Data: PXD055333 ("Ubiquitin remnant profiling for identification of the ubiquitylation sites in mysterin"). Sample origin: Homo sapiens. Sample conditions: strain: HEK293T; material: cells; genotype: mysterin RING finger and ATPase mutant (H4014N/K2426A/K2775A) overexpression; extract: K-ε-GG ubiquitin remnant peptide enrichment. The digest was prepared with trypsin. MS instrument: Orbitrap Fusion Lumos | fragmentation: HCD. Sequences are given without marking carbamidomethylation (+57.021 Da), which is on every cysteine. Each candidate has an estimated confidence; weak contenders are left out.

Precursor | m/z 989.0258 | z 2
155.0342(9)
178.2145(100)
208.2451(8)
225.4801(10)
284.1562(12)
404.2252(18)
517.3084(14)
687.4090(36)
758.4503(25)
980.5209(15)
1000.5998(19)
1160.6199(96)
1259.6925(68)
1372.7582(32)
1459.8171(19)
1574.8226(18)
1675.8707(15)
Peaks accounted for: 284.1562 is b3-H2O | 404.2252 is y4 | 517.3084 is y5 | 687.4090 is y7 | 758.4503 is y8 | 980.5209 is prec-NH3++ | 1000.5998 is y9 | 1160.6199 is y10 | 1259.6925 is y11 | 1372.7582 is y12 | 1459.8171 is y13 | 1574.8226 is y14 | 1675.8707 is y15
Candidates:
1. STLTDSLVCK[GG]AGIIASAR 99%
Modified residues: a diglycine remnant of ubiquitin on K10 | Mass error: +0.5 ppm | Bond coverage: 11 of 17 | Species: Homo sapiens | Observed mass: 1976.037 Da | Order not shown by the fragments: S1-L3, G12-I13, A15-R18